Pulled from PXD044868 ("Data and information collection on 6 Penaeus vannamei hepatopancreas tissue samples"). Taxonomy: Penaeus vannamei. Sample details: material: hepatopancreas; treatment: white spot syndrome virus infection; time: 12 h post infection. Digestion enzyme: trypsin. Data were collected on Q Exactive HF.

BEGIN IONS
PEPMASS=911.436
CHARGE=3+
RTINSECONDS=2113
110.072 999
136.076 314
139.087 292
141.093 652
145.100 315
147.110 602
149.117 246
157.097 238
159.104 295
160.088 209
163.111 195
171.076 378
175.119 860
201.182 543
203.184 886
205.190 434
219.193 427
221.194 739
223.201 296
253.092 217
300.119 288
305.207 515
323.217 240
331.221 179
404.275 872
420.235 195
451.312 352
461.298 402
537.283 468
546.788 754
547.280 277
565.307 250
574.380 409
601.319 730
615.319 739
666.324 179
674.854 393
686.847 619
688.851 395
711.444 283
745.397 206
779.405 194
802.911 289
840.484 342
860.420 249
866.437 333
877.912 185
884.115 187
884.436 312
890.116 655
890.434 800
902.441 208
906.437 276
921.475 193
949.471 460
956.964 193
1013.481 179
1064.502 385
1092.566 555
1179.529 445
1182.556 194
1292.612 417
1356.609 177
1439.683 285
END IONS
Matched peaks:
| m/z | ion |
|---|---|
| 110.072 | H immonium |
| 136.076 | Y immonium |
| 175.119 | y1 |
| 404.275 | b1 |
| 461.298 | b2 |
| 537.283 | y4 |
| 546.788 | b7++ |
| 574.380 | b3 |
| 615.319 | b8++ |
| 666.324 | y5 |
| 688.851 | b9++ |
| 711.444 | b4 |
| 745.397 | b10++ |
| 779.405 | y6 |
| 802.911 | b11++ |
| 840.484 | b5 |
| 860.420 | b12++ |
| 866.437 | y7 |
| 949.471 | y8-CH4SO |
| 1013.481 | y8 |
| 1064.502 | y9-CH4SO |
| 1092.566 | b7 |
| 1179.529 | y10-CH4SO |
| 1292.612 | y11-CH4SO |
| 1356.609 | y11 |
| 1439.683 | y12-CH4SO |
Matches:
1. [iTRAQ8plex]-VGIHEHDHFLDDM[Oxidation]SLEAYQR	near certain
Modifications: an iTRAQ 8-plex tag on the N-terminus and oxidation on M13; Elemental formula: C112[13C]7H178N33[15N]O38S; Calculated monoisotopic mass: 2731.2967 Da; Explained intensity: 44%; Species: Penaeus vannamei; Observed mass: 2731.286 Da; Specificity: one end was not made by the enzyme; Order taken from the database: H6-D7, A17-Q19